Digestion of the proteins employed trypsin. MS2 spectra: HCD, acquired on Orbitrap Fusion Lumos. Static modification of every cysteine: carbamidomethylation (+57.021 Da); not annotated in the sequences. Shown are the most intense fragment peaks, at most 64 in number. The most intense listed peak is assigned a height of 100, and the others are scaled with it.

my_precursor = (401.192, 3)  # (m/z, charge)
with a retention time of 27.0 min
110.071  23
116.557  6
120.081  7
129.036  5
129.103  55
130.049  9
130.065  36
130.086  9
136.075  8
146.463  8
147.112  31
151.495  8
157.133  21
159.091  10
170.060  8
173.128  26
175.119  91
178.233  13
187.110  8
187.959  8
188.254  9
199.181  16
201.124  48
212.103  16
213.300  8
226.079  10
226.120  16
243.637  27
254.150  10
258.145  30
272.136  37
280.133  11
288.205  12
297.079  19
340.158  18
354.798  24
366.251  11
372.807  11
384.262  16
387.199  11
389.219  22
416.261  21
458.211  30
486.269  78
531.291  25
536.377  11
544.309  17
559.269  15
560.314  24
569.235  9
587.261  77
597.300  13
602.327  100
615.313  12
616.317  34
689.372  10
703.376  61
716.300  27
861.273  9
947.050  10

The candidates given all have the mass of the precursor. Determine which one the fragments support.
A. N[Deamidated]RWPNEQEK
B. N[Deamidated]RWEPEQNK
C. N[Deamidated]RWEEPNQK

N[Deamidated]RWEEPNQK, choice C.

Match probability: 99%
What each peak is: 486.269 -> y4, 587.261 -> b4, 129.103 -> y1-H2O, 272.136 -> b2, 147.112 -> y1, 458.211 -> b3, 258.145 -> y2-NH3, 243.637 -> y4 2+, 716.300 -> b5, 389.219 -> y3, 597.300 -> y5-H2O, 615.313 -> y5, 159.091 -> imm. W, 130.086 -> y1-NH3